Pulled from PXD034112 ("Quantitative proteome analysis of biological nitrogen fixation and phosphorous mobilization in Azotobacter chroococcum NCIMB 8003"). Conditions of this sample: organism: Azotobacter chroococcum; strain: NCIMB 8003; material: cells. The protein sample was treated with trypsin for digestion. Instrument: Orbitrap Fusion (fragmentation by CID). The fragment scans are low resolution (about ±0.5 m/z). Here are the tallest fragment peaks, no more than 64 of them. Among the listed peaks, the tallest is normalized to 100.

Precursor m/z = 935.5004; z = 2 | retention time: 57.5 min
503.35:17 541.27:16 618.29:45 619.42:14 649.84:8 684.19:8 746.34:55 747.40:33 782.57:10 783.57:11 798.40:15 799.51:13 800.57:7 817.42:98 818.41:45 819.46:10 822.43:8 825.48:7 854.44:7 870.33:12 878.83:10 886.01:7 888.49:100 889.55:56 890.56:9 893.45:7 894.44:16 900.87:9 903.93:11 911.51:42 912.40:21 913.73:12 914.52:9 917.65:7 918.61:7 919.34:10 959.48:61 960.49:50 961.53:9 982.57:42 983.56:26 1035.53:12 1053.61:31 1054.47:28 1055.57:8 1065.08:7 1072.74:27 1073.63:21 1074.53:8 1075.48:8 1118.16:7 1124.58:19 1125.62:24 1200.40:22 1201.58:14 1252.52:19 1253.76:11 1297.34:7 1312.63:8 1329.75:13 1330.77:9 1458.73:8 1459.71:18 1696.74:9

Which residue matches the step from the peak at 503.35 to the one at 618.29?
The distance between the peaks is 114.94, which fits the residue mass of aspartate (D), 115.03.

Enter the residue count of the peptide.
It contains 17 residues.

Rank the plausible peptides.
VQALEEQLAAAQDQSLR (0.99)

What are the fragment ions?
503.35 y4, 541.27 b5, 618.29 y5, 619.42 y5 M+1, 746.34 y6, 747.40 y6 M+1, 798.40 b7, 817.42 y7, 818.41 y7 M+1, 886.01 y16++, 888.49 y8, 889.55 y8 M+1, 893.45 b8-H2O, 894.44 b8-NH3, 911.51 b8, 912.40 b8 M+1, 959.48 y9, 982.57 b9, 983.56 b9 M+1, 1035.53 b10-H2O, 1053.61 b10, 1124.58 b11, 1252.52 b12, 1312.63 y12-NH3, 1329.75 y12, 1330.77 y12 M+1, 1458.73 y13

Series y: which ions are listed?
y4, y5, y6, y7, y8, y9, y12, y13 and y16.